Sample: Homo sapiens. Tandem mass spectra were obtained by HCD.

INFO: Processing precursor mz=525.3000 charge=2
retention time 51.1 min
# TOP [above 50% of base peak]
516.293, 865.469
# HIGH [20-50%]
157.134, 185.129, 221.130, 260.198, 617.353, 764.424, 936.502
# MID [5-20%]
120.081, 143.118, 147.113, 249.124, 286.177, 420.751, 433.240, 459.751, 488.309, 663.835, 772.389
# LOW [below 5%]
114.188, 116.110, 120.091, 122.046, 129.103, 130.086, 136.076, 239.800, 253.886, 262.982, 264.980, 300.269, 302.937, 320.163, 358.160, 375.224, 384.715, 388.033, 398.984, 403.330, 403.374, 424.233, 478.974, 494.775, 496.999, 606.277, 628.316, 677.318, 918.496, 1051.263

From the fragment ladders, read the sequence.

The 2+ precursor ion, m/z 525.3000, has neutral mass 1048.585 Da.

The y series goes from the C-terminus, and its starting value is water plus a proton (19.018):
y1 147.113: +128.095 = K
y2 260.198: +113.085 = L/I
y3 375.224: +115.026 = D
y4 488.309: +113.085 = L/I
y5 617.353: +129.044 = E
y6 764.424: +147.071 = F
y7 865.469: +101.045 = T
y8 936.502: +71.033 = A
What is left from the last y ion to MH+: 113.09 = L/I

b series read N-terminus first; origin at a proton (1.007):
b2 185.129: +184.122 = possibly A + L/I (order not shown)
b3 286.177: +101.048 = T

Peptide matched to the spectrum: LATFEIDLK, computed mass 1048.580 Da. Note that the steps do not separate L from I.

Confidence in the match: 0.99
Identified fragments:
| m/z | ion |
|---|---|
| 120.081 | Imm-F |
| 129.103 | y1-H2O |
| 130.086 | y1-NH3 |
| 147.113 | y1 |
| 157.134 | a2 |
| 185.129 | b2 |
| 221.130 | int TF-CO |
| 249.124 | int TF |
| 260.198 | y2 |
| 286.177 | b3 |
| 320.163 | int ATF |
| 358.160 | int EID |
| 375.224 | y3 |
| 424.233 | y7-H2O^2 |
| 459.751 | y8-H2O^2 |
| 488.309 | y4 |
| 516.293 | precursor-H2O^2 |
| 617.353 | y5 |
| 764.424 | y6 |
| 772.389 | b7-H2O |
| 865.469 | y7 |
| 918.496 | y8-H2O |
| 936.502 | y8 |